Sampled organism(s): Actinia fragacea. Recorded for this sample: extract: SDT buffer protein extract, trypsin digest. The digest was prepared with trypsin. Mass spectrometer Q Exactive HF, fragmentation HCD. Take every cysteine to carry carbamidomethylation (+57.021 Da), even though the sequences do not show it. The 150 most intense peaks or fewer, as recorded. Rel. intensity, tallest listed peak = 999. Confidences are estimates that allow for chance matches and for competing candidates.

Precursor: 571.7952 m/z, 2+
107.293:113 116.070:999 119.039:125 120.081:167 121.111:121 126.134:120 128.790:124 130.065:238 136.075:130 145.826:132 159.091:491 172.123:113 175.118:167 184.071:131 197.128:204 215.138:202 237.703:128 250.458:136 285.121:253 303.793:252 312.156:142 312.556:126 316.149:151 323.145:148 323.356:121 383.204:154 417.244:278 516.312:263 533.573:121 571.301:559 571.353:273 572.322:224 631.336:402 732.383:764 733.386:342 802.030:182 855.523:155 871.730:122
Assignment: [Gln->pyro-Glu]-QWITDVLER
Assignment confidence: 0.99
PTMs: cyclisation to pyroglutamate on the N-terminus
Calculated mass: 1141.5768 Da
Cleavages seen: 5 of 8
Stretches of unproven order: Q1-I3, L7-E8
Annotation: immonium W (159.091), y1 (175.118), int. TDV (316.149), a3 (383.204), y3 (417.244), y4 (516.312), y5 (631.336), y6 (732.383), y6 isotope (733.386)